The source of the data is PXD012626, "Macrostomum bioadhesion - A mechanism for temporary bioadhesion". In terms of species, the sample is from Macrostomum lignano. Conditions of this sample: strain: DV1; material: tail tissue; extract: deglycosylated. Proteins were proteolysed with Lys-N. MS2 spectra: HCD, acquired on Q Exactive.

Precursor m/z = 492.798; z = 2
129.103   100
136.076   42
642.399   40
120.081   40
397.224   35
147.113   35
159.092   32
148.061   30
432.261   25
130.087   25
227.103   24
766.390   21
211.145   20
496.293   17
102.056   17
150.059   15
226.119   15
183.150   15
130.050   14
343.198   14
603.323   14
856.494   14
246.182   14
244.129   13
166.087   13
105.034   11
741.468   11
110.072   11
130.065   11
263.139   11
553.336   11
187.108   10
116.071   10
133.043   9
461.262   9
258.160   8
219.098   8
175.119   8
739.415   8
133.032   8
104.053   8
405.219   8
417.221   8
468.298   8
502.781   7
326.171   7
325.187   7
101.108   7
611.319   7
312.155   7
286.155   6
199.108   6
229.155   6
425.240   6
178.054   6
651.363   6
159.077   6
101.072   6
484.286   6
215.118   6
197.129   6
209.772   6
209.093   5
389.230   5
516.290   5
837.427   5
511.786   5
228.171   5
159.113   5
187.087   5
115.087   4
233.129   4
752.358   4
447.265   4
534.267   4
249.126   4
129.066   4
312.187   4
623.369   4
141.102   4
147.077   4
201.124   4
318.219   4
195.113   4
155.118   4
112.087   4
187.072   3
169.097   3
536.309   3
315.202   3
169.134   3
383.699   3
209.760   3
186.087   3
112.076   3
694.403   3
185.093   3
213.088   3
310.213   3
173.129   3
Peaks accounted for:
- y1-H2O, 129.103
- y5, 642.399
- PIW internal, 397.224
- y1, 147.113
- Imm-W, 159.092
- y3, 432.261
- y1-NH3, 130.087
- b2-NH3, 227.103
- VPIW internal, 496.293
- b2-H2O, 226.119
- b3, 343.198
- y7, 856.494
- y2, 246.182
- b2, 244.129
- y6, 741.468
- b5, 553.336
- b6, 739.415
- b3-NH3, 326.171
- b3-H2O, 325.187
- a1, 101.108
- DVP internal, 312.155
- y2-NH3, 229.155
- DVPI internal, 425.240
- prec-NH3 2+, 484.286
- y2-H2O, 228.171
- b5-NH3, 536.309
- a3, 315.202
- VPI internal, 310.213
Likeliest peptide: KDVPIWVK - 0.99
Cleavages seen: 6 of 7 | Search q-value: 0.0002 | Measured neutral mass: 983.581 Da | Order taken from the database: P4-I5